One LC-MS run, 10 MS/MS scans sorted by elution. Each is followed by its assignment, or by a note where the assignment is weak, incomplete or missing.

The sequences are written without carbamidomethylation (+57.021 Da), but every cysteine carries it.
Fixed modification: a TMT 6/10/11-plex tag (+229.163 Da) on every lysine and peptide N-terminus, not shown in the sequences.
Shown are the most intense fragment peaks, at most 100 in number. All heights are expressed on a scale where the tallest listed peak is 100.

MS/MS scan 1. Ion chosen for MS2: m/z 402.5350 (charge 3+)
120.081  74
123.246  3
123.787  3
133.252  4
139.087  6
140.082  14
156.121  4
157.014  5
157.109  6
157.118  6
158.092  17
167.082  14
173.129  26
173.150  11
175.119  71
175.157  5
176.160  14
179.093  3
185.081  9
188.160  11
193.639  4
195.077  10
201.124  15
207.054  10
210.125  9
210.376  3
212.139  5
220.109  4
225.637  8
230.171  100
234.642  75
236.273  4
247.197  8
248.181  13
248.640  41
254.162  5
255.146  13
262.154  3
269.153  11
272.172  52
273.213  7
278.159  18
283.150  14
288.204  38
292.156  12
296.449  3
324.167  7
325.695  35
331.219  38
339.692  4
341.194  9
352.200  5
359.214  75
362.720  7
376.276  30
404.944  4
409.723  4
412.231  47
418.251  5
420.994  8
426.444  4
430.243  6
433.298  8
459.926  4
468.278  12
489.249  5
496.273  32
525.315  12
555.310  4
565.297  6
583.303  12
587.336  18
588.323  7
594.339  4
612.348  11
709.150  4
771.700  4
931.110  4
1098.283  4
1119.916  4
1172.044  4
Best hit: EHSLAS(ph)PR
Probability: 0.98
Alternative assignments: n/a
Modifications: phosphorylation on S6; Molecular formula: C45[13C]4H82N14[15N]O18P; Mass error: +2.3 ppm; Precursor neutral mass: 1204.583 Da; Stretches of unproven order: L4-S6
Peak assignments:
ion	m/z
y1-H2O	157.109
y1-NH3	158.092
y1	175.119
cleaved tag	230.171
b2++	248.640
y2-H2O	254.162
y2-NH3	255.146
y2	272.172
b3-H2O++	283.150
b3++	292.156
a1	331.219
b4-H2O++	339.692
y3-H3PO4	341.194
b1	359.214
y4-H3PO4	412.231
a2	468.278
b2	496.273
y5-H3PO4	525.315
a3	555.310
b3-H2O	565.297
b3	583.303
y6-H3PO4	612.348

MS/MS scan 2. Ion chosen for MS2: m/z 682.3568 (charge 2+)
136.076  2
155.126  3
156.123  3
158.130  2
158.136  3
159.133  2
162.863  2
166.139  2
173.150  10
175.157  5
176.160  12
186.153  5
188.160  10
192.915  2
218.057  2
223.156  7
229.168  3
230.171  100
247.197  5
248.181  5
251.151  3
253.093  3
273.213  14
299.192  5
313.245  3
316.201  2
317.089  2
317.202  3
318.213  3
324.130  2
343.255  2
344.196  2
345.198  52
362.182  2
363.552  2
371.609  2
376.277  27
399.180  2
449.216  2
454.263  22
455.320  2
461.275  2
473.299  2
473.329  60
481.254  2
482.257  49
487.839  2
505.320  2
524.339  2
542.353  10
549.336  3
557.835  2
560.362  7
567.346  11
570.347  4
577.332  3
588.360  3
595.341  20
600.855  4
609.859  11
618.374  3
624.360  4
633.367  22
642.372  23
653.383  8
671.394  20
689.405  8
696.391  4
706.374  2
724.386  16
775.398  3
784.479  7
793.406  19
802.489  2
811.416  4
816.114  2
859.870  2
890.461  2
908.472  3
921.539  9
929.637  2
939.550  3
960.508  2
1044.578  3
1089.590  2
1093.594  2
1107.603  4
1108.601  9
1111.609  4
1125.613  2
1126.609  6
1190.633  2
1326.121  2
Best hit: DHIES(ph)PK
Probability: 0.99
Alternative assignments: n/a
Modifications: phosphorylation on S5; Molecular formula: C51[13C]8H97N12[15N]2O20P; Mass error: +2.9 ppm; Precursor neutral mass: 1362.699 Da; Stretches of unproven order: none
Peak assignments:
ion	m/z
internal HI-CO	223.156
cleaved tag	230.171
internal HI	251.151
a1	317.202
b1	345.198
y1	376.277
a2	454.263
y2-H2O	455.320
y6-H3PO4++	461.275
y2	473.329
b2	482.257
y3-H3PO4	542.353
a3	567.346
b3-H2O	577.332
b3	595.341
prec-H3PO4++	633.367
y4-H3PO4	671.394
a4	696.391
b4-H2O	706.374
b4	724.386
y5-H3PO4	784.479
b5-H3PO4	793.406
b6-H3PO4	890.461
y6-H3PO4	921.539

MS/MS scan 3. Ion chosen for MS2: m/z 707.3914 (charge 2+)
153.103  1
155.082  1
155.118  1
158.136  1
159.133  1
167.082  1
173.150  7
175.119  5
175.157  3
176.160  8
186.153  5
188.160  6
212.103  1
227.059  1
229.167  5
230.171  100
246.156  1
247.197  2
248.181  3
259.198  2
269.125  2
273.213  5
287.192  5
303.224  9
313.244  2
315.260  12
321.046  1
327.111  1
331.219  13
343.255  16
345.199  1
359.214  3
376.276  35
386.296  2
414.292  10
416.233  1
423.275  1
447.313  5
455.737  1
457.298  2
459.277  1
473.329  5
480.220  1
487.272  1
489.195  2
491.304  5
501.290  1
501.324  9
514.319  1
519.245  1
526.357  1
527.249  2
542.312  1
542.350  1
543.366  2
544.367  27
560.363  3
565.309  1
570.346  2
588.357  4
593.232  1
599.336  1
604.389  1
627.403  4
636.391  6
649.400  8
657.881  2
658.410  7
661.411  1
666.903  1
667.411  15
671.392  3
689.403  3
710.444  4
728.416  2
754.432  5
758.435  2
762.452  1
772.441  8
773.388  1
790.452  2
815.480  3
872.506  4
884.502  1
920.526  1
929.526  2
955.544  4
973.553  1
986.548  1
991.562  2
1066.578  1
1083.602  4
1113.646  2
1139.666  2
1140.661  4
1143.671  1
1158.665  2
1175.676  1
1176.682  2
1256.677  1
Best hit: IASSTT(ph)PAK
Probability: 0.98
Alternative assignments: n/a
Modifications: phosphorylation on T6; Molecular formula: C53[13C]8H107N12[15N]2O21P; Mass error: +0.0 ppm; Precursor neutral mass: 1412.768 Da; Stretches of unproven order: none
Peak assignments:
ion	m/z
cleaved tag	230.171
a1	315.260
b1	343.255
y1	376.276
a2	386.296
b2	414.292
y2	447.313
a3	473.329
b3	501.324
y3-H2O	526.357
y3	544.367
a4	560.363
b4-H2O	570.346
b4	588.357
y4-H3PO4	627.403
prec-H3PO4++	658.410
a5	661.411
b5-H2O	671.392
b5	689.403
b6-H3PO4	772.441
y6-H3PO4	815.480
y8-H3PO4	973.553

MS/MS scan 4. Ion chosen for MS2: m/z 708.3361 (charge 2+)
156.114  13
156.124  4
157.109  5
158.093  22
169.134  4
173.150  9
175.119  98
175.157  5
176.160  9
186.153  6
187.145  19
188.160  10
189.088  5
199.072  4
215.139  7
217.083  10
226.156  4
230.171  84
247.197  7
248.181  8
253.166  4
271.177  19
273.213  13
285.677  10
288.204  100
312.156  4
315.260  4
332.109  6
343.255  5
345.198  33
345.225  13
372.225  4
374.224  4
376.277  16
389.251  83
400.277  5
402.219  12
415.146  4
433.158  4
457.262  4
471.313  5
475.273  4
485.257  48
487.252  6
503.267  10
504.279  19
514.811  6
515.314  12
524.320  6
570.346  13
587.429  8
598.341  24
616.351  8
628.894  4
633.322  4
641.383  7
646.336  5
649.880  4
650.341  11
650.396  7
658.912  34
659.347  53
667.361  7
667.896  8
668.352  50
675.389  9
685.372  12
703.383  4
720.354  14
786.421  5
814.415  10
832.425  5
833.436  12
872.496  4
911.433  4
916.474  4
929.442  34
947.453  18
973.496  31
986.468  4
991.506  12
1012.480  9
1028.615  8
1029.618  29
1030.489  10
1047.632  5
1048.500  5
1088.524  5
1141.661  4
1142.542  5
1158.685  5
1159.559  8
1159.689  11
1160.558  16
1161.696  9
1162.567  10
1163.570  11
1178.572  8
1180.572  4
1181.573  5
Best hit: DGT(ph)ISEDTIR
Probability: 0.98
Alternative assignments: n/a
Modifications: phosphorylation on T3; Molecular formula: C52[13C]4H96N14[15N]O25P; Mass error: +2.3 ppm; Precursor neutral mass: 1414.658 Da; Stretches of unproven order: none
Peak assignments:
ion	m/z
y1-H2O	157.109
y1-NH3	158.093
y1	175.119
internal TI-CO	187.145
internal SE-CO	189.088
internal SE-H2O	199.072
internal TI	215.139
internal SE	217.083
cleaved tag	230.171
y2-NH3	271.177
y2	288.204
internal SED	332.109
b1	345.198
y3-NH3	372.225
a2	374.224
y3	389.251
b2	402.219
internal SEDT	433.158
b3-H3PO4	485.257
y4-NH3	487.252
y4	504.279
b4-H3PO4	598.341
y5	633.322
prec-H3PO4++	659.347
b5-H3PO4	685.372
y6	720.354
b6-H3PO4	814.415
y7	833.436
y8-H3PO4	916.474
b7-H3PO4	929.442
y9-H3PO4	973.496
b8-H3PO4	1030.489

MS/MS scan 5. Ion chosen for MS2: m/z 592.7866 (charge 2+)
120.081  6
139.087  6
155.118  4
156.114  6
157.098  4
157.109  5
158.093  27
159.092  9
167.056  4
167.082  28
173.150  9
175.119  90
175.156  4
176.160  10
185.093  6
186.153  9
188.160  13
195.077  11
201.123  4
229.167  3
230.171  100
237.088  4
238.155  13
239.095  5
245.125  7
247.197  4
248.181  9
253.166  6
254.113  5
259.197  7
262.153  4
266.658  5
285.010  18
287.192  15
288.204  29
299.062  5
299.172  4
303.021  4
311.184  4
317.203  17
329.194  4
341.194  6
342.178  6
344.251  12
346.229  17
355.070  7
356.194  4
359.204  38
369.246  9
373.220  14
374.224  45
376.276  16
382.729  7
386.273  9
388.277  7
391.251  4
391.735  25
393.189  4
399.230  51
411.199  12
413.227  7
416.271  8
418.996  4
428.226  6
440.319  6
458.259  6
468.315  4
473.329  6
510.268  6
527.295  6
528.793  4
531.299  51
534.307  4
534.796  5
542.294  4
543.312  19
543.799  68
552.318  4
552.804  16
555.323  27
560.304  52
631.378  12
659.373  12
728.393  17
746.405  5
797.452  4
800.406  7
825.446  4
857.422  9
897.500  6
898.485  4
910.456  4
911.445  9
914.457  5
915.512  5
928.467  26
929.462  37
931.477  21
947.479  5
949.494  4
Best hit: GSWVS(ph)PSR
Probability: 0.99
Alternative assignments: n/a
Modifications: phosphorylation on S5; Molecular formula: C46[13C]4H79N13[15N]O17P; Mass error: -0.3 ppm; Precursor neutral mass: 1183.559 Da; Stretches of unproven order: none
Peak assignments:
ion	m/z
y1-H2O	157.109
y1-NH3	158.093
imm. W	159.092
y1	175.119
cleaved tag	230.171
y2-NH3	245.125
a1	259.197
y2	262.153
b1	287.192
y3-H2O	341.194
y3-NH3	342.178
a2	346.229
y3	359.204
b2	374.224
y4-H3PO4	428.226
y5-H3PO4	527.295
b3-H2O	542.294
prec-H3PO4++	543.799
b3	560.304
a4	631.378
b4	659.373
b5-H3PO4	728.393
y7-H3PO4	800.406
b6-H3PO4	825.446

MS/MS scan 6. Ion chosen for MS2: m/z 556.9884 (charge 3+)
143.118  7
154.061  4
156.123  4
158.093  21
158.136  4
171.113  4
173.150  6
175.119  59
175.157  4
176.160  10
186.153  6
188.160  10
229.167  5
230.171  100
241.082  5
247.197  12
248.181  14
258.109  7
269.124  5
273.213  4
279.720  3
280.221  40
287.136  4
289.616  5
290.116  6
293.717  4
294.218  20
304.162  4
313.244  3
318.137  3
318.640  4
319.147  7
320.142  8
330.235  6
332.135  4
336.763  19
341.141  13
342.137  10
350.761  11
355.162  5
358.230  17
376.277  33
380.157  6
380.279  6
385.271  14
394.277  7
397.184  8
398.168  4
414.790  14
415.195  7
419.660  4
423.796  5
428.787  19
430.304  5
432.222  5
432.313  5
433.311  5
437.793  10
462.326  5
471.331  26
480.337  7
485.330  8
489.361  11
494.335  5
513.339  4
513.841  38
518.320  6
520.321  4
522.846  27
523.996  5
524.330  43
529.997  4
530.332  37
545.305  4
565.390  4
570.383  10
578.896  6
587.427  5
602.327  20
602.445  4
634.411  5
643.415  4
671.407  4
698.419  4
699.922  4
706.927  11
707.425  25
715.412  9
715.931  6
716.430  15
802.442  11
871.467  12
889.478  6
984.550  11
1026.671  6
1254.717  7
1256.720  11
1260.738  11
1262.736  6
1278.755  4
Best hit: KLS(ph)SIGIQER
Probability: 0.95
Alternative assignments: n/a
Modifications: phosphorylation on S3; Molecular formula: C64[13C]8H128N17[15N]2O23P; Mass error: +3.4 ppm; Precursor neutral mass: 1667.943 Da; Stretches of unproven order: none
Peak assignments:
ion	m/z
y1-NH3	158.093
y1	175.119
cleaved tag	230.171
y2-NH3	287.136
b1++	294.218
y2	304.162
b2++	350.761
b3-H3PO4++	385.271
y3-NH3	415.195
b4-H3PO4++	428.787
y3	432.222
b5-H3PO4++	485.330
b6-H3PO4++	513.841
prec-H3PO4+++	524.330
y4	545.305
b7-H3PO4++	570.383
b1	587.427
y5	602.327
b8-H3PO4++	634.411
y6	715.412
y7	802.442
y8-H3PO4	871.467
y9-H3PO4	984.550
b6-H3PO4	1026.671

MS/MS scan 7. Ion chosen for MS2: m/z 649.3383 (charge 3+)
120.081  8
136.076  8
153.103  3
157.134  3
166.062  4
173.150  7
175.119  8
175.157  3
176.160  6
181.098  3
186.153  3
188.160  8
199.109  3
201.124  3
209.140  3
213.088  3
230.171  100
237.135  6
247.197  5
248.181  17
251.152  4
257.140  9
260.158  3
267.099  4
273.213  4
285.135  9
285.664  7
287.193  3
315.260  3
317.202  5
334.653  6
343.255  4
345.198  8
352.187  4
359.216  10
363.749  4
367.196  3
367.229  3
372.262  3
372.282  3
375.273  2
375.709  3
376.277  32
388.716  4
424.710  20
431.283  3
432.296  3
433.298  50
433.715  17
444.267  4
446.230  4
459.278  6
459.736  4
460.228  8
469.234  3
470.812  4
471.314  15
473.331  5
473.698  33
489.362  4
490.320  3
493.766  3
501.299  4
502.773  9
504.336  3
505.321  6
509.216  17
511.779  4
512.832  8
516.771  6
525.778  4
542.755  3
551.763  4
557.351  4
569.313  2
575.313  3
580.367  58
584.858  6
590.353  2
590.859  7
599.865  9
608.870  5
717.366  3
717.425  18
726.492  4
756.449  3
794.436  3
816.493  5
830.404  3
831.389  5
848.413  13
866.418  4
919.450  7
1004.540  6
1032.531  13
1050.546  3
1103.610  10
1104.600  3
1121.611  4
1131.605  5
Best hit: DRS(ph)YDALVHFGK
Probability: 0.99
Alternative assignments: n/a
Modifications: phosphorylation on S3; Molecular formula: C79[13C]8H135N20[15N]2O26P; Mass error: +3.4 ppm; Precursor neutral mass: 1944.993 Da; Stretches of unproven order: Y4-D5
Peak assignments:
ion	m/z
imm. F	120.081
imm. Y	136.076
internal VH-CO	209.140
cleaved tag	230.171
internal VH	237.135
b2++	251.152
internal HF-CO	257.140
internal HF	285.135
b3-H3PO4++	285.664
a1	317.202
b3++	334.653
b1	345.198
y4++	359.216
b4-H3PO4++	367.196
y1	376.277
b5-H3PO4++	424.710
y2	433.298
b6-H3PO4++	460.228
b5++	473.698
b2	501.299
b6++	509.216
b7-H3PO4++	516.771
y3	580.367
y4	717.425
y5	816.493
b5-H3PO4	848.413
b6-H3PO4	919.450
b7-H3PO4	1032.531
b8-H3PO4	1131.605

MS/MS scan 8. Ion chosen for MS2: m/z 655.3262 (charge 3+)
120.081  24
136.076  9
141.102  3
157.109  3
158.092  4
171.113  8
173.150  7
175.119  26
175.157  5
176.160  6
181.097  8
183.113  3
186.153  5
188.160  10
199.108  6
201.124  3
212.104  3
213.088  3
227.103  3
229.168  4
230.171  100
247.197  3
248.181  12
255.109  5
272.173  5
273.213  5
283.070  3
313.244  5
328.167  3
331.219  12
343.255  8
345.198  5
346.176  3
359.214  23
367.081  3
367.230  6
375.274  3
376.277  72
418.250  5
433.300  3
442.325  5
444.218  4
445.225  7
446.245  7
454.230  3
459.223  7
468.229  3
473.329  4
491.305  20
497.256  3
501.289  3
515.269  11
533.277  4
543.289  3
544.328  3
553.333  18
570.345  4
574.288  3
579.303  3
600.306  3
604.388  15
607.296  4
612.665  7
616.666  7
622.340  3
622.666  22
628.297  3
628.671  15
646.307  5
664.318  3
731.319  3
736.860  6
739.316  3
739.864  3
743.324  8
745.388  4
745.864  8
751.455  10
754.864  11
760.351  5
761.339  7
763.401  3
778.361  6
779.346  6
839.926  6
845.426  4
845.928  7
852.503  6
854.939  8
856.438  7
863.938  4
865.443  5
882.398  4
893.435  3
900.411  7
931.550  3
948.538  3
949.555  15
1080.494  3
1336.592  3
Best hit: ESS(ph)MDRPTFLDK
Probability: 0.95
Alternative assignments: n/a
Modifications: phosphorylation on S3; Molecular formula: C76[13C]8H137N18[15N]2O29PS; Mass error: +2.0 ppm; Precursor neutral mass: 1962.957 Da; Stretches of unproven order: S3-D5
Peak assignments:
ion	m/z
imm. F	120.081
cleaved tag	230.171
internal PTF-H2O	328.167
a1	331.219
internal PTF	346.176
b1	359.214
y4-H2O++	367.230
y1	376.277
a2	418.250
b2	446.245
b6-H3PO4++	459.223
y2	491.305
b3-H3PO4	515.269
y7-H2O++	544.328
y7++	553.333
internal PTFLD	574.288
y3	604.388
prec-H3PO4+++	622.666
b4-H3PO4	646.307
b11-H3PO4++	745.864
y4	751.455
b5-H3PO4	761.339
y5	852.503
y6-H2O	931.550
y6	949.555

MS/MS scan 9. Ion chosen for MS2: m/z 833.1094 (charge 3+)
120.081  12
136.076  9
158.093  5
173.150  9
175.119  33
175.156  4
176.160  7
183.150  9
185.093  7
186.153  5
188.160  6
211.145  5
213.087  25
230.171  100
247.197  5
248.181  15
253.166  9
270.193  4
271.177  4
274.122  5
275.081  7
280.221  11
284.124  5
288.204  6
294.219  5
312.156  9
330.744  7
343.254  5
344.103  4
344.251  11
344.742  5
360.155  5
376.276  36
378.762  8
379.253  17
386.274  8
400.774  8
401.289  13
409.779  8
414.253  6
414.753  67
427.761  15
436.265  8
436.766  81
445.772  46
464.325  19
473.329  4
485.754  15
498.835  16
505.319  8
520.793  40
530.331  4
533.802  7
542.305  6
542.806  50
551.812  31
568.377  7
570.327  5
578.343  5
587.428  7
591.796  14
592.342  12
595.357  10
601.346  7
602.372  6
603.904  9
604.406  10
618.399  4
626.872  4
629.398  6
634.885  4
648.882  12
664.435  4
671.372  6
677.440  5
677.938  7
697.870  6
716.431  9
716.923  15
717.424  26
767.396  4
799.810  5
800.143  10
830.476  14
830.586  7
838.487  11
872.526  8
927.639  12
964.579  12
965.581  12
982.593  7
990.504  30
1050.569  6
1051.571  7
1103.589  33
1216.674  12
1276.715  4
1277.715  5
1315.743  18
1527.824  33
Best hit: KTS(ph)DPDVILCNSVELIR
Probability: 0.95
Alternative assignments: n/a
Modifications: phosphorylation on S3; Molecular formula: C99[13C]8H184N25[15N]2O36PS; Mass error: -0.0 ppm; Precursor neutral mass: 2496.306 Da; Stretches of unproven order: S3-D4, P5-D6
Peak assignments:
ion	m/z
y1-NH3	158.093
y1	175.119
cleaved tag	230.171
y2-H2O	270.193
y2-NH3	271.177
y2	288.204
b1++	294.219
internal PDV	312.156
b2++	344.742
b3-H3PO4++	379.253
y3	401.289
b4-H3PO4++	436.766
b4++	485.754
y4	530.331
b6-H3PO4++	542.806
b1	587.428
b6++	591.796
b7-H3PO4++	592.342
y5	629.398
b8-H3PO4++	648.882
b8++	697.870
y6	716.431
y7	830.476
b4-H3PO4	872.526
y8	990.504
y9	1103.589
y10	1216.674
y11	1315.743
y13	1527.824

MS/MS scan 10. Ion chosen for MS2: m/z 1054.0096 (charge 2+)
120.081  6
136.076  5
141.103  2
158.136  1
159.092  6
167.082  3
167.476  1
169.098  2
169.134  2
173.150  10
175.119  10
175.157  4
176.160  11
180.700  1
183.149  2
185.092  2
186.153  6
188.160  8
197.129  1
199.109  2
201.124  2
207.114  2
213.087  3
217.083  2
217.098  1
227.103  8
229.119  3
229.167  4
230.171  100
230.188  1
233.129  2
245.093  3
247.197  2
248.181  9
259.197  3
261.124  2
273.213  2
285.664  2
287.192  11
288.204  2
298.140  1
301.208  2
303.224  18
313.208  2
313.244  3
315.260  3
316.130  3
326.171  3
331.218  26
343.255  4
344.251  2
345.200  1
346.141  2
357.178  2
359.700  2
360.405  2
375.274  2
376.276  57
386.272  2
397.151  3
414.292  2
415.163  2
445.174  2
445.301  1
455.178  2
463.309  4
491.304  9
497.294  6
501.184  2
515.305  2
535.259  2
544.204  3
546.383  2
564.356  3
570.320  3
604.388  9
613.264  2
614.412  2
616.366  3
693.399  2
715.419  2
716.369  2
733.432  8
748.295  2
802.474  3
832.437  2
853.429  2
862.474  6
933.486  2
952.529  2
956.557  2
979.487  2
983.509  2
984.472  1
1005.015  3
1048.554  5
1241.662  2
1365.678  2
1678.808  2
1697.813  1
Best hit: TPS(ph)FTSEWEEIDK
Probability: 0.35
Alternative assignments: TPSFT(ph)SEWEEIDK [0.35]; TPSFTS(ph)EWEEIDK [0.30]
Precursor neutral mass: 2106.005 Da
Peak assignments (first sequence):
ion	m/z
imm. F	120.081
imm. W	159.092
cleaved tag	230.171
a1	303.224
b1	331.218
y1	376.276
internal EWE	445.174
y2	491.304
b3-H3PO4	497.294
y3	604.388
y4-H2O	715.419
y4	733.432
b6-H3PO4	832.437
y5	862.474
prec-H3PO4++	1005.015
y6	1048.554
y9	1365.678
y12-H3PO4	1678.808

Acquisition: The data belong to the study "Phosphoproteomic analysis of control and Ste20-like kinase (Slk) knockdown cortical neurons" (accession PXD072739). The biological source of the sample is Mus musculus. The study asks which phosphorylation sites in mouse cortical neurons depend on the kinase SLK. Cultured neurons were transduced with control or shRNA against Slk lentivirus (5 replicates each), TMT10plex-labelled, combined, phospho-enriched and fractionated, so each run holds all conditions mixed. Sample conditions: material: cultured cortical neurons; time: 14-15 days in vitro; medium: Basal Medium Eagle with B-27, FBS, glucose, L-glutamine; extract: phosphopeptide enrichment; mixed conditions: control vector (channels 126-128C) and Slk knockdown shRNA (channels 129N-131). The digesting enzyme was trypsin. Measured on Q Exactive (HCD).